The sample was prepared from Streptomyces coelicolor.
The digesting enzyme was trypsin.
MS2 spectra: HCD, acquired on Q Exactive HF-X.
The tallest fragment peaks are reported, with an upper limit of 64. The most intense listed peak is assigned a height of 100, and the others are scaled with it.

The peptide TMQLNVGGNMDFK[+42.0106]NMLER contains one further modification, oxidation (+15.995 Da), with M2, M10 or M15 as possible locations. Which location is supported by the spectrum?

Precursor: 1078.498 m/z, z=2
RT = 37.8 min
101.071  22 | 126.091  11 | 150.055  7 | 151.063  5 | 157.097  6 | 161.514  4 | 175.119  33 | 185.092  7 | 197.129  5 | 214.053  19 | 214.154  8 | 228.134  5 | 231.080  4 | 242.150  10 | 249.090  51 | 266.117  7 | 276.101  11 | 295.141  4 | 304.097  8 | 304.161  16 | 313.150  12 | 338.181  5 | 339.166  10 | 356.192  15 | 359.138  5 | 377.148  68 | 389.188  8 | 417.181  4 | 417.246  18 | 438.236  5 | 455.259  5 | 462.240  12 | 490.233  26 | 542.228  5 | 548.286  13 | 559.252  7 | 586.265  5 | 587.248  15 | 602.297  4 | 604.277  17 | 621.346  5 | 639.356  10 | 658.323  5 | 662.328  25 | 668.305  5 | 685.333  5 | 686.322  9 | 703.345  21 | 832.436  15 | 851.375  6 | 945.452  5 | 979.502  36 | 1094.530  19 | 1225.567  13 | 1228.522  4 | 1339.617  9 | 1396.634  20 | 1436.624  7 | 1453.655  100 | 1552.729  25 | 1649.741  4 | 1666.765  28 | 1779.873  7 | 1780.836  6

M2 fits b2 at 249.090, b3 at 377.148 and y12 at 1453.655; the alternative, M10, fails to. b2 at 249.090, b3 at 377.148 and y12 at 1453.655 can be matched with the modification on M2, but not with it on M15. The modification is located at M2, i.e. TM[+15.9949]QLNVGGNMDFK[+42.0106]NMLER.

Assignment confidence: very high
Fragment annotation: y12 at 1453.655, b3 at 377.148, b2 at 249.090, y7 at 979.502, y1 at 175.119, y14 at 1666.765, b4 at 490.233, y5 at 662.328, y13 at 1552.729, imm. Q at 101.071, b6 at 703.345, y11 at 1396.634, y8 at 1094.530, y3 at 417.246, b5 at 604.277, y2 at 304.161, y6 at 832.436, internal QLN at 356.192, b5-NH3 at 587.248, y4 at 548.286, y9 at 1225.567, a4 at 462.240, b3-CH4SO at 313.150, internal M[+15.9949]Q at 276.101, imm. K(ac)-NH3 at 126.091, internal QL at 242.150, b6-NH3 at 686.322, y10 at 1339.617, internal M[+15.9949]QL at 389.188, internal QL-CO at 214.154, b2-CH4SO at 185.092, y12-NH3 at 1436.624, internal VG at 157.097, internal LN at 228.134, b6-H2O at 685.333, b3-H2O at 359.138, y16-H2O++ at 945.452, b5-H2O at 586.265, internal QLNV at 455.259, y14-NH3 at 1649.741, b2-H2O at 231.080